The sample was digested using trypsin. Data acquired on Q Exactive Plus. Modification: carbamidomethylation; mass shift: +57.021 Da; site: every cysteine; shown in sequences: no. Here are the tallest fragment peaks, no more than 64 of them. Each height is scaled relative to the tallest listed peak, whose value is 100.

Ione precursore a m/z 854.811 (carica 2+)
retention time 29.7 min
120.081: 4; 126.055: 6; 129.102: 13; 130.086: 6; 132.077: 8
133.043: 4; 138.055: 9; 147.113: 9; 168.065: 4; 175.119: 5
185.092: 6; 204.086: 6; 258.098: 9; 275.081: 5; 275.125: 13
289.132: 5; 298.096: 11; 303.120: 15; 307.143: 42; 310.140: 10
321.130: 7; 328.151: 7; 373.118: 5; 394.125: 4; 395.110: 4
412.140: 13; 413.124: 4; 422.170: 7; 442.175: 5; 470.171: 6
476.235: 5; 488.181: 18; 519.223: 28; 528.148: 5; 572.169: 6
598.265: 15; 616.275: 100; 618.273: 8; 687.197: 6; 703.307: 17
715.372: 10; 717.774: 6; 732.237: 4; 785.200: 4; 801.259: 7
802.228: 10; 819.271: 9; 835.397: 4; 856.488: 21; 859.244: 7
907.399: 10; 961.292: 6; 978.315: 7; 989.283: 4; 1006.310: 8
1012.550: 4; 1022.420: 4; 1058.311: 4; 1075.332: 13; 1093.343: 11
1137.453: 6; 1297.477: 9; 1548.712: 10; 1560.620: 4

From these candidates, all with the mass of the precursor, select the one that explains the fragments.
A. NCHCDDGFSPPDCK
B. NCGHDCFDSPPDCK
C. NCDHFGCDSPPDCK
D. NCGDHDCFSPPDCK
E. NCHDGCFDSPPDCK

A, that is, NCHCDDGFSPPDCK.

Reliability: very high
Assigned peaks: 147.113 = y1, 307.143 = y2, 422.170 = y3, 519.223 = y4, 616.275 = y5, 703.307 = y6, 907.399 = y8, 1022.420 = y9, 1137.453 = y10, 1297.477 = y11, 717.774 = y12(2+), 275.081 = b2, 412.140 = b3, 572.169 = b4, 687.197 = b5, 802.228 = b6, 859.244 = b7, 1006.310 = b8, 1093.343 = b9, 129.102 = y1-H2O, 130.086 = y1-NH3, 289.132 = y2-H2O, 598.265 = y5-H2O, 394.125 = b3-H2O, 395.110 = b3-NH3, 785.200 = b6-NH3, 989.283 = b8-NH3, 1075.332 = b9-H2O, 978.315 = a8, 185.092 = int. SP, 298.096 = int. CH, 310.140 = int. PPD, 373.118 = int. PDC, 413.124 = int. HCD, 470.171 = int. PPDC, 528.148 = int. HCDD, 120.081 = imm(F), 133.043 = imm(C(cam))